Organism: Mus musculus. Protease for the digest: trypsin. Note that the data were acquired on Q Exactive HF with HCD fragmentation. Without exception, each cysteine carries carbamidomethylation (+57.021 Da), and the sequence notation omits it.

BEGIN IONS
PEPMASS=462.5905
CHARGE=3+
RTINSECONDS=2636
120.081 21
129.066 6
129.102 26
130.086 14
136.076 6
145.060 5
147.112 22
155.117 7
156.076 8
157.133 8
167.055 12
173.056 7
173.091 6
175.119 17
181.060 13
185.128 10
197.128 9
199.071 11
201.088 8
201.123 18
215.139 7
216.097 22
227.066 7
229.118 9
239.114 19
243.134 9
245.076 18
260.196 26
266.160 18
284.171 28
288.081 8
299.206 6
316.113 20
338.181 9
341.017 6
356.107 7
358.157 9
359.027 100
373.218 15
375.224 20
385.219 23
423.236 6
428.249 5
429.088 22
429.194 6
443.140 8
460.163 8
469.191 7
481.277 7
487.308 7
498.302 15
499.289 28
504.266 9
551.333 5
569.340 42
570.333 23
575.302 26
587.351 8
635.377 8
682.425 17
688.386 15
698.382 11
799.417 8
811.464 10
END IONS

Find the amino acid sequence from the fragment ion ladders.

A precursor at m/z 462.5905 with charge 3+ means a neutral mass of 1384.750 Da.

Beginning at water plus a proton (19.018), read the y ions from the C-terminus:
y1 147.112: +128.094 = K
y2 260.196: +113.084 = L/I
y3 375.224: +115.028 = D
y4 504.266: +129.042 = E
y5 575.302: +71.036 = A
y6 688.386: +113.084 = L/I
MH+ exceeds the last y ion by 697.37, corresponding to a stretch of undetermined residues

b fragments, read from the N-terminus, starting with one proton (1.007):
b ion 299.206: +298.199 = a stretch of undetermined residues
b ion 428.249: +129.043 = E
b ion 499.289: +71.040 = A
b ion 698.382: +199.093 = a gap consistent with A + Q
b ion 811.464: +113.082 = L/I

Sequence with mass gaps: [298.199]EA[199.093]LAEDLK. L = Leu or Ile.

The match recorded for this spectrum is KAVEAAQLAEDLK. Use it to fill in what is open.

KAV accounts for the 298.199 gap (calc. 298.200).
AQ accounts for the 199.093 gap (calc. 199.096).
The whole peptide comes to 1384.756 Da, against 1384.750 measured.

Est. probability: 99%
Fragment matches: b5 499.29; y1-18 129.10; y5 575.30; y2 260.20; y1 147.11; int AED 316.11; y3 375.22; y6 688.39; y1-17 130.09; b7 698.38; b8 811.46; y4 504.27; int EDL 358.16; y7-17 799.42; b5-18 481.28; int LAED 429.19; b3 299.21; b4 428.25